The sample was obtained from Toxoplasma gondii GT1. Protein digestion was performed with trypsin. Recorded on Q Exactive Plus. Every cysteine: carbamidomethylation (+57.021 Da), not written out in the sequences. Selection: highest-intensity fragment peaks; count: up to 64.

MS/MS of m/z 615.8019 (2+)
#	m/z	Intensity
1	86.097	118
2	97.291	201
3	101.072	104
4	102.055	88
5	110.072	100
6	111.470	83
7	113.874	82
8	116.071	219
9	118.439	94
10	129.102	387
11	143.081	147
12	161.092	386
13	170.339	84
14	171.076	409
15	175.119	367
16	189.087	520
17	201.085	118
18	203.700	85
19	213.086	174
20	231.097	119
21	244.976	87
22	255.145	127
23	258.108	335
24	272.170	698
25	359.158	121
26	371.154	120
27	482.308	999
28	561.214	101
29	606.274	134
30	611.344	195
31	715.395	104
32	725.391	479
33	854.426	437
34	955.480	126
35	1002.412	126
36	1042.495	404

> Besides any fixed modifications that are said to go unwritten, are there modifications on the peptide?
No, nothing to report.

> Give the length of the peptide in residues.
Residue count: 11.

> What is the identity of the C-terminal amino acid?
R, arginine.

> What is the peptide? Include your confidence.
STSTENEPIPR (prob. 0.99)

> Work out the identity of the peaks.
immonium L/I 86.097
immonium E 102.055
a2+ 161.092
b2-H2O+ 171.076
y1+ 175.119
b2+ 189.087
int. TE-H2O 213.086
int. TE 231.097
y2-NH3+ 255.145
b3-H2O+ 258.108
y2+ 272.170
b4-H2O+ 359.158
y4+ 482.308
y5+ 611.344
y6+ 725.391
y7+ 854.426
y8+ 955.480

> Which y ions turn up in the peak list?
y1, y2, y4, y5, y6, y7 and y8.